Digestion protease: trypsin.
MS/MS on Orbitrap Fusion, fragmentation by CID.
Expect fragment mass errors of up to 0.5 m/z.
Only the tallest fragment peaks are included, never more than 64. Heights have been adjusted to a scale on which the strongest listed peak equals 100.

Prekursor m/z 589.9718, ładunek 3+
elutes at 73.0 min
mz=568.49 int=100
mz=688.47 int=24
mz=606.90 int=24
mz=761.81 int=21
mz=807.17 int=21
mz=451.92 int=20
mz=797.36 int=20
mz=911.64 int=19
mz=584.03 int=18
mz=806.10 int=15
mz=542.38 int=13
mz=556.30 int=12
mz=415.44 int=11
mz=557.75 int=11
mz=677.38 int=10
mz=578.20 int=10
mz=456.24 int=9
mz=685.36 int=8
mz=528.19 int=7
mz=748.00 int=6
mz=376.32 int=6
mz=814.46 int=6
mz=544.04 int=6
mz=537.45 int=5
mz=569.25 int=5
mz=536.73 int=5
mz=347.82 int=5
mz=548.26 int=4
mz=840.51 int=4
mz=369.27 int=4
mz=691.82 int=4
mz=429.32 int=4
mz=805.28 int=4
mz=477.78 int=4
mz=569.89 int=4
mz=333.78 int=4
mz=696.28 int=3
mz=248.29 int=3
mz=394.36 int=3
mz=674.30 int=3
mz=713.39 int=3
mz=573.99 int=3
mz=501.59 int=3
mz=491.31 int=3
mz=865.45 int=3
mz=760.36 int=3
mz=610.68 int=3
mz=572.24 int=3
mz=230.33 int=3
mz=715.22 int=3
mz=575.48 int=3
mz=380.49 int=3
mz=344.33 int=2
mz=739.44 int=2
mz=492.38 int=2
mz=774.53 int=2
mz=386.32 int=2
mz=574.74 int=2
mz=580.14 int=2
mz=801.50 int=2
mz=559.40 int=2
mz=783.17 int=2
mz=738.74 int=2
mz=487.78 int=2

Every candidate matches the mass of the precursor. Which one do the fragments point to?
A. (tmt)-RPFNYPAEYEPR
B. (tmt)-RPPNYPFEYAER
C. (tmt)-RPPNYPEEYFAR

Which one? C, (tmt)-RPPNYPEEYFAR.

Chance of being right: 99%
Peak assignments:
386.32 b1+
456.24 y7++
542.38 b7++
556.30 y4+
584.03 precursor-H2O+++
606.90 b8++
677.38 b4-NH3+
685.36 y5+
688.47 b9++
761.81 b10++
797.36 b11++ or y6-NH3+
814.46 y6+
911.64 y7+